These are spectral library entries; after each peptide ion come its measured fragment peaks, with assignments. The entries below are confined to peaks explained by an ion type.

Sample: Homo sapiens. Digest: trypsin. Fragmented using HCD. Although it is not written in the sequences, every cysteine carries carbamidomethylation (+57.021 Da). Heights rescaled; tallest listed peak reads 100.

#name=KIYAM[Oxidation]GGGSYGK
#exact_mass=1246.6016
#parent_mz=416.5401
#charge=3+
idx	mass	INTENSITY	ion
1	129.10	39	y1-H2O
2	130.09	11	y1-NH3
3	136.08	39	imm(Y)
4	147.11	7	y1
5	186.12	6	y2-H2O
6	204.13	37	y2
7	214.19	4	a2
8	275.63	8	y6-H2O^2
9	312.16	8	b5^2
10	367.20	38	y3
11	405.25	8	b3
12	448.29	11	a4
13	454.23	9	y4
14	458.27	6	b4-H2O
15	476.29	100	b4
16	511.25	25	y5
17	568.27	8	y6
18	625.29	83	y7
END
Confidence: 99%